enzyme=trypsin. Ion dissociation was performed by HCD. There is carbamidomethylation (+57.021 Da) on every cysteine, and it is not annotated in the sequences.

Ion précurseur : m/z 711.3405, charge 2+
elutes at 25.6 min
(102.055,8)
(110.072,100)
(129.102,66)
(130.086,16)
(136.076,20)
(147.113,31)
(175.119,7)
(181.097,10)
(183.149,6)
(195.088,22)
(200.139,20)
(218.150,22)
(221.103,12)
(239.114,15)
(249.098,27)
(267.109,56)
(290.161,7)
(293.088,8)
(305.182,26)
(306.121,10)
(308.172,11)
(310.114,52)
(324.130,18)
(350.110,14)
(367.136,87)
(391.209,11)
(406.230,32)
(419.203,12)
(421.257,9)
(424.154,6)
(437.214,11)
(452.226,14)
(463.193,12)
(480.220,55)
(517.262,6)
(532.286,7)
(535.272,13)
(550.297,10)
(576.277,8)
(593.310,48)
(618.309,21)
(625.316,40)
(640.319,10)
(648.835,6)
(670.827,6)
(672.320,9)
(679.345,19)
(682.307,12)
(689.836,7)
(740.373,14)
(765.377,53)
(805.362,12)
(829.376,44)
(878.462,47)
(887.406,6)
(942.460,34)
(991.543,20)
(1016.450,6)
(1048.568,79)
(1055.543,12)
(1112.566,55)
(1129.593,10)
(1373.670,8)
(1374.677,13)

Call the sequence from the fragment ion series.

Precursor record: m/z 711.3405 | charge 2+ | neutral mass 1420.666 Da.

y-ion ladder, read starting at the C-terminus, from H2O plus a proton (19.018):
y1 147.113: +128.095 = K
y2 218.150: +71.037 = A
y3 305.182: +87.032 = S
y4 406.230: +101.048 = T
y5 535.272: +129.042 = E
y6 682.307: +147.035 = M(+15.99)
y7 829.376: +147.069 = F
y8 942.460: +113.084 = L/I
y9 1055.543: +113.083 = L/I
y10 1112.566: +57.023 = G
Step from the final y ion to the whole peptide (MH+): 309.11 = a gap, left open

b ladder, starting at 1.007 for a proton, read from the N-terminus:
b ion 310.114: +309.107 = a gap, left open
b ion 367.136: +57.022 = G
b ion 480.220: +113.084 = L/I
b ion 593.310: +113.090 = L/I
b ion 740.373: +147.063 = F
b ion 887.406: +147.033 = M(+15.99)
b ion 1016.450: +129.044 = E

From these steps alone: [309.107]GLLFM(+15.99)ETSAK. L is written for L/I.

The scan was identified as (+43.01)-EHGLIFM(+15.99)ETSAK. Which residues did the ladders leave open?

The gap of 309.107 is (+43.01)-EH, calculated 309.107.
Peptide mass: 1420.666 Da (calculated).

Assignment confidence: good, 90%
Assignments:
  147.113 y1
  218.150 y2
  305.182 y3
  406.230 y4
  535.272 y5
  682.307 y6
  829.376 y7
  942.460 y8
  1055.543 y9
  1112.566 y10
  625.316 y11++
  310.114 b2
  367.136 b3
  480.220 b4
  593.310 b5
  740.373 b6
  887.406 b7
  1016.450 b8
  129.102 y1-H2O
  130.086 y1-NH3
  200.139 y2-H2O
  517.262 y5-H2O
  618.309 y6-CH4SO
  765.377 y7-CH4SO
  878.462 y8-CH4SO
  991.543 y9-CH4SO
  1048.568 y10-CH4SO
  452.226 a4
  679.345 p-CH4SO++
  195.088 internal HG
  308.172 internal HGL
  421.257 internal HGLI
  424.154 internal FM(+15.99)E
  102.055 immonium E
  110.072 immonium H